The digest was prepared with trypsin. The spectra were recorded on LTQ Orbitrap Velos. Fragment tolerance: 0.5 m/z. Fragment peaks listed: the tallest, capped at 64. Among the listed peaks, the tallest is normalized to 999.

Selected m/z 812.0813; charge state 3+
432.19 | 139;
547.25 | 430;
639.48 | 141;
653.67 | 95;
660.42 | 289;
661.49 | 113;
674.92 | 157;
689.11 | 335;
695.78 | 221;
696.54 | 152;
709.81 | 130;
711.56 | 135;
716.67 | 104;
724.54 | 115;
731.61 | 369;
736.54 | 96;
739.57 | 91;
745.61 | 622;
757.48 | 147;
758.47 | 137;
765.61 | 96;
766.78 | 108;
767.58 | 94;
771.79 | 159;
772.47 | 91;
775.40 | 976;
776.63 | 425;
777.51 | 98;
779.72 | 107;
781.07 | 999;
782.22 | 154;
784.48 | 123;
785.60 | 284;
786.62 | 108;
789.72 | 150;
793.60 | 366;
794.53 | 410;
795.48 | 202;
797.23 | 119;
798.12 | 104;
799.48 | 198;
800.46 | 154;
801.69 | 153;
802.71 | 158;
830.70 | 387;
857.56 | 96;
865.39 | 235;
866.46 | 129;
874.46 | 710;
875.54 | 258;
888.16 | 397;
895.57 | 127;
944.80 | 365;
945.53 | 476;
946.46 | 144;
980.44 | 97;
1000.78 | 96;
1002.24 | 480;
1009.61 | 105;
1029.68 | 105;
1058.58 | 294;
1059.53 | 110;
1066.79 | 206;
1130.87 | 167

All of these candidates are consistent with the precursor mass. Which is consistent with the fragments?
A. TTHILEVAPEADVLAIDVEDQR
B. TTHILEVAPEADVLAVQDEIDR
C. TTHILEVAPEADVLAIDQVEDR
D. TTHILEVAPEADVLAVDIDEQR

The answer is TTHILEVAPEADVLAVDIDEQR, option D.

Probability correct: 0.99
Fragment matches:
y3	432.19
y4	547.25
y5	660.42
y6	775.40
y7	874.46
y8	945.53
y9	1058.58
y14(2+)	785.60
b7	794.53
b12(2+)	639.48
b13(2+)	689.11
b14(2+)	745.61
b15(2+)	781.07
b16(2+)	830.70
b17(2+)	888.16
b18(2+)	944.80
b19(2+)	1002.24
b20(2+)	1066.79
b21(2+)	1130.87
y5 isotope	661.49
b7 isotope	795.48
y7 isotope	875.54
y8 isotope	946.46
y9 isotope	1059.53